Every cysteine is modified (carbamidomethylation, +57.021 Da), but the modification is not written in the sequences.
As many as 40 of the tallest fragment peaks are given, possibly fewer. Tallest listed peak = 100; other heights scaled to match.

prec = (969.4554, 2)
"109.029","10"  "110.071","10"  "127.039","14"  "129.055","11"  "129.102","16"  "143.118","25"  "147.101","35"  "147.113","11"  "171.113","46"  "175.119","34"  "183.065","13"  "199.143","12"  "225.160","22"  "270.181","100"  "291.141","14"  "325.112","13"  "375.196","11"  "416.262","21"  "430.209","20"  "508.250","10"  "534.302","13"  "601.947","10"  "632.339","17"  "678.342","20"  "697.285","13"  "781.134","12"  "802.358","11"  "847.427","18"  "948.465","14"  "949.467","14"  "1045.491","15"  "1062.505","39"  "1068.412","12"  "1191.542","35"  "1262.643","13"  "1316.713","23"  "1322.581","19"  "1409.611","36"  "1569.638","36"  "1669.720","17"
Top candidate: GLVVCSMENTNTSEQIR
How sure: secure
Modified residues: only the fixed ones | Elemental formula: C77H132N24O30S2 | Theoretical neutral mass: 1936.8983 Da | Error: -1.0 ppm | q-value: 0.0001 | Source protein: Uncharacterized protein (CHLRE_10g438500v5, A8IIT0) | Organism: Chlamydomonas reinhardtii | Stretches of unproven order: G1-L2, N11-T12, S13-E14, Q15-I16
Assigned peaks:
* 270.18 = b3
* 171.11 = b2
* 1062.51 = y9
* 1569.64 = y13
* 1409.61 = y12
* 1191.54 = y10
* 175.12 = y1
* 143.12 = a2
* 416.26 = y3
* 1322.58 = y11
* 847.43 = y7
* 632.34 = y5
* 1045.49 = y9-NH3
* 949.47 = y8+i
* 948.47 = y8
* 199.14 = VV internal

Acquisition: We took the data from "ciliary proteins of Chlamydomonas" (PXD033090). Sample species: Chlamydomonas reinhardtii. The sample: strain: 21gr (CC-1690, mt+); genotype: wild type; material: cilia. Cleavage enzyme: trypsin. MS instrument: Q Exactive HF | fragmentation: HCD.